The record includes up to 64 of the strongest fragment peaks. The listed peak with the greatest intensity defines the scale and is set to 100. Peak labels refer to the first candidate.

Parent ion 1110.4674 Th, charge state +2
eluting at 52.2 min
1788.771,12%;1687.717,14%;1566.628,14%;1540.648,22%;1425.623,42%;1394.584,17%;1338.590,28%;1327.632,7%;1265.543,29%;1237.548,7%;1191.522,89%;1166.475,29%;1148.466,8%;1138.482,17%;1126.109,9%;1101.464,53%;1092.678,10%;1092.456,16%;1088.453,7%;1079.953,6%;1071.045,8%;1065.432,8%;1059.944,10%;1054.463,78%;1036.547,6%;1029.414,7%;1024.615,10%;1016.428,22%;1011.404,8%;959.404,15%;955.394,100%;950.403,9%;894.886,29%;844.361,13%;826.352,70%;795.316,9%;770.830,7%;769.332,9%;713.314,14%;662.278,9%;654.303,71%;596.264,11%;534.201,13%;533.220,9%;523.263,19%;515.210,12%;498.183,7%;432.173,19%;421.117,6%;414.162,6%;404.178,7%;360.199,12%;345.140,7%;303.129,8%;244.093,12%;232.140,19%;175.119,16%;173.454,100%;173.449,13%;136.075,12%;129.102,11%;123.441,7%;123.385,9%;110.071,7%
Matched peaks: y8 (955.394); y10 (1191.522); y9 (1054.463); y5 (654.303); y7 (826.352); precursor-H2O^2+ (1101.464); y12 (1425.623); b10 (1166.475); b11 (1265.543); y15^2+ (894.886); y11 (1338.590); y17^2+ (1016.428); y13 (1540.648); y2 (232.140); y4 (523.263); b4 (432.173); a10 (1138.482); b12 (1394.584); y1 (175.119); y16^2+ (959.404); y12^2+ (713.314); y14 (1687.717); b14 (1566.628); y14^2+ (844.361); b5-H2O (515.210); y3 (360.199); internal NE (244.093); y15 (1788.771); Imm-Y (136.075); y10^2+ (596.264); y18^2+ (1059.944); y6 (769.332); b6-H2O (662.278); b7 (795.316); y16-H2O^2+ (950.403); b5 (533.220); b10-H2O (1148.466); b3 (303.129); b9-H2O (1011.404); internal NET (345.140); Imm-H (110.071); y13^2+ (770.830); a4 (404.178); b9 (1029.414); a11 (1237.548); b4-H2O (414.162)
Best match: TSNETFDSFHVEGDMYQGR (prob. 0.99)
Molecular formula: C94H134N26O35S
Precursor error: -1.0 ppm
Explained intensity: 80%
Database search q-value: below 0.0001
From protein: Outer membrane porin (SMUL_0926, A0AA86AMI0)
Position in protein: 281-299
Organism: Sulfurospirillum multivorans
Observed mass: 2218.920 Da
Order not fixed by the main ion series: none

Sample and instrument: Species listed for the study: Sulfurospirillum multivorans and Sulfurospirillum cavolei NBRC 109482. Sample conditions: material: cells; extract: crude extract, short SDS gel cleanup. Proteins were proteolysed with trypsin. Note that the data were acquired on Orbitrap Fusion with HCD fragmentation.